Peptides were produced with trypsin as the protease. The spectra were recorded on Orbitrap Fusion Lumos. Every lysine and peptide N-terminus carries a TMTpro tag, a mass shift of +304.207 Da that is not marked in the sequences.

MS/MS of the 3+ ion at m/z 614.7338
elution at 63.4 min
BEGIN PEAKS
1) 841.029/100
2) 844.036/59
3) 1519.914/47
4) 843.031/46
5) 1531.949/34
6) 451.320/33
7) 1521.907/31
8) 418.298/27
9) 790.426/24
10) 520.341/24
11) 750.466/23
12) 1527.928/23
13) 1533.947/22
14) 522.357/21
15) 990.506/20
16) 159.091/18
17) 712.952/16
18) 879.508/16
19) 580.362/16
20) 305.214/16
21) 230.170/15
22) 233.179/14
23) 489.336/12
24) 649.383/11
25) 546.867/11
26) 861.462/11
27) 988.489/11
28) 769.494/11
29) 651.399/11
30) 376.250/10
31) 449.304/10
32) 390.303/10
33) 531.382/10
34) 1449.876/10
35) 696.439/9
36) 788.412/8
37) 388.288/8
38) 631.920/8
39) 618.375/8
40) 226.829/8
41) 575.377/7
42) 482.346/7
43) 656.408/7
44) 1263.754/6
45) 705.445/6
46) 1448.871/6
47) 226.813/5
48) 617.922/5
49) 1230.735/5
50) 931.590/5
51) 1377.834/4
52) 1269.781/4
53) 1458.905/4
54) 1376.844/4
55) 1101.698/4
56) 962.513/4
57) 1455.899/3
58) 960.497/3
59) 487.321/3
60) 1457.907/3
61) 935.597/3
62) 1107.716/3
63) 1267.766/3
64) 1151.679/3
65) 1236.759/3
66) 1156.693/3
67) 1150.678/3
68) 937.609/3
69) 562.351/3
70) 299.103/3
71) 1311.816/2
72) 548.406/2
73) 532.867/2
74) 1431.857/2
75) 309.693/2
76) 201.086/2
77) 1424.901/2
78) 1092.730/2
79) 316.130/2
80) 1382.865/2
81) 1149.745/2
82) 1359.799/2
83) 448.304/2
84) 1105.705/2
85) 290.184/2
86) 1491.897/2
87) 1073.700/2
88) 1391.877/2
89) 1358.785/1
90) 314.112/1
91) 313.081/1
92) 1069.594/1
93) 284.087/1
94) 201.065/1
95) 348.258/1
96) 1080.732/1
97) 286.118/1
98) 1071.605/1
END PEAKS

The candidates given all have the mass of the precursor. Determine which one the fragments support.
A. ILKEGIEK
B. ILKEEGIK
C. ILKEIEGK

The answer is A, ILKEGIEK.

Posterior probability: 99%
Annotated peaks:
- 451.32: y1
- 580.36: y2
- 750.47: y4
- 879.51: y5
- 1311.82: y6
- 656.41: y6++
- 1424.90: y7
- 712.95: y7++
- 418.30: b1
- 531.38: b2
- 482.35: b3++
- 1092.73: b4
- 546.87: b4++
- 1149.75: b5
- 575.38: b5++
- 631.92: b6++
- 1391.88: b7
- 696.44: b7++
- 562.35: y2-H2O
- 390.30: a1
- 305.21: tag ion